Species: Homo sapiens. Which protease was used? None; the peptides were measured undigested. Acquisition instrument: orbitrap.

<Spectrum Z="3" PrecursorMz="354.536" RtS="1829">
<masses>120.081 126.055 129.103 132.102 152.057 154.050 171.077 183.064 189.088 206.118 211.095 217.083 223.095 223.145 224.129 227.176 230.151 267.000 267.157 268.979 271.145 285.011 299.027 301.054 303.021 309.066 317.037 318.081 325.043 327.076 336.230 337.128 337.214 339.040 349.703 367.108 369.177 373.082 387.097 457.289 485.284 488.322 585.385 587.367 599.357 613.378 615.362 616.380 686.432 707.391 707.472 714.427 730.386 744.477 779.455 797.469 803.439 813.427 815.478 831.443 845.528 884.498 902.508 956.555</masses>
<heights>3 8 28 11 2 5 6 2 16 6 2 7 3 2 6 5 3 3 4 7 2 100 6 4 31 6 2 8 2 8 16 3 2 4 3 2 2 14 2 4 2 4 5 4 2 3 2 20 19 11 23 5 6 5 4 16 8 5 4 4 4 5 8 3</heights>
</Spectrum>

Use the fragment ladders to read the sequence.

The precursor's neutral mass is 1060.586 Da, given m/z 354.536 and charge 3+.

The y series is read from the C-terminus and starts from water plus a proton (19.018):
y1 132.102: +113.084 = L/I
y 488.322: +356.220 = a stretch that the mass alone does not identify
y 616.380: +128.058 = Q
y 744.477: +128.097 = K
y 845.528: +101.051 = T
From the end of the y ladder to the whole peptide (MH+): 216.07 = tentatively D + T, or E + S, order unknown

The b-ion series, read from the N-terminus, with a start of 1.007 (one proton):
b2 217.083: +216.076 = tentatively C + L/I, or D + T, or E + S, order unknown
b 730.386: +513.303 = a stretch that the mass alone does not identify
b 831.443: +101.057 = T
The last b ion falls 212.14 short of MH+ minus water, which corresponds to tentatively L/I + V, order unknown

Given the precursor mass, the b ion at 730.386 and the y ion at 488.322 break bonds that are 156.11 apart: R
Given the precursor mass, the b ion at 831.443 and the y ion at 132.102 break bonds that are 99.06 apart: V

That gives [gap 216.076]TKQRTVL; these steps do not settle the rest. Each L may be isoleucine.

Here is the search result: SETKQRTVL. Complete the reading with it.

- SE: calculated 216.075, observed 216.076
Its calculated mass is 1060.588 Da, and the precursor gives 1060.586.

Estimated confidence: very high, 99%
Assigned peaks: 132.102: y1+ | 189.088: a2+ | 217.083: b2+ | 488.322: y4+ | 599.357: y5-NH3+ | 616.380: y5+ | 730.386: b6+ | 744.477: y6+ | 803.439: a7+ | 813.427: b7-H2O+ | 831.443: b7+ | 845.528: y7+ | 956.555: y8-H2O+